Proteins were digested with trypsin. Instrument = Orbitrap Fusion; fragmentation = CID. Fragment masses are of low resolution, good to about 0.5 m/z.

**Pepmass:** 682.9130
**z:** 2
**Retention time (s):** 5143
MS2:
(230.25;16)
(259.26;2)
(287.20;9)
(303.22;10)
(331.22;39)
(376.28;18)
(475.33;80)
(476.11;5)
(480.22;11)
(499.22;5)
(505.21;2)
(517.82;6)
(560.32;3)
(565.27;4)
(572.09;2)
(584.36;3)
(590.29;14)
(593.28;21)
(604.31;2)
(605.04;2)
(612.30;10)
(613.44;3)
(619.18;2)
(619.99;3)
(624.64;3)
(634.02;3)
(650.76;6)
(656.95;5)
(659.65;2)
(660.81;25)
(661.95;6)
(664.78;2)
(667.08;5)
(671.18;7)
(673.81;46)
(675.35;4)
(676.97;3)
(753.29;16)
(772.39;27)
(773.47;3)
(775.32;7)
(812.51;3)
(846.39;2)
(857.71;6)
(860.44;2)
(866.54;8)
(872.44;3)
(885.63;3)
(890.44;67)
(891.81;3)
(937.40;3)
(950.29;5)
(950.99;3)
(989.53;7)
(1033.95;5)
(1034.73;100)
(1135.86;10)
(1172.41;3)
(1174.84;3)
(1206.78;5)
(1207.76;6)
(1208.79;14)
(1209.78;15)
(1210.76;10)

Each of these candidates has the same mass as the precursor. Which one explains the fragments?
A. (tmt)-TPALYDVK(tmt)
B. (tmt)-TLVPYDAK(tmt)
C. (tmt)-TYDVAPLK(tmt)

Candidate A. How many b and y ions does each candidate match? 14 for A, 5 for B and 5 for C.

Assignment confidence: 99%
Identified fragments:
303.22,a1
331.22,b1
376.28,y1
475.33,y2
499.22,b3
517.82,y7++
584.36,a4
590.29,y3
612.30,b4
613.44,b4 M+1
673.81,parent-H2O++
753.29,y4
775.32,b5
866.54,y5
872.44,b6-H2O
890.44,b6
989.53,b7
1034.73,y7